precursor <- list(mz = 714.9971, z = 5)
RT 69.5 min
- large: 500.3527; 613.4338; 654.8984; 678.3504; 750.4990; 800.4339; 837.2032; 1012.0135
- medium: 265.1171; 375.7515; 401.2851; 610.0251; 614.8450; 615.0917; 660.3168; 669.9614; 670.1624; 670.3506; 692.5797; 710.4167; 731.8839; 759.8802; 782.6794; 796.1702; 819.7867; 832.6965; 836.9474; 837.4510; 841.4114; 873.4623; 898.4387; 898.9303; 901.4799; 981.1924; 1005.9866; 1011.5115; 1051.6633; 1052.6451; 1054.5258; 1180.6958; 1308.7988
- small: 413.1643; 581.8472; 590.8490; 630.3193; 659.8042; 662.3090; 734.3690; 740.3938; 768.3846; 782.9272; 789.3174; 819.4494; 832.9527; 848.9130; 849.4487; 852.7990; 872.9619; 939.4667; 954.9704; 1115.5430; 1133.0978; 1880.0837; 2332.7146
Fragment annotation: 401.2851 y3, 500.3527 y4, 613.4338 y5, 750.4990 y6, 375.7515 y6++, 1051.6633 y9, 1180.6958 y10, 590.8490 y10++, 1308.7988 y11, 654.8984 y11++, 819.4494 y21+++, 981.1924 y25+++, 872.9619 b16++, 1011.5115 b18++, 581.8472 y10-H2O++, 710.4167 y12-NH3++, 819.7867 y21+++ isotope, 1012.0135 b18++ isotope
Proposed sequence: LIFAGKQLEDGRTLSDYNIQKESTLHLVLRL, probable, 90%
Elemental formula: C160H264N44O48
Intensity explained: 42%
Bonds covered: 11 of 30
Observed mass: 3569.949 Da

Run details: Sampled organism(s): Homo sapiens. Acquired with HCD fragmentation.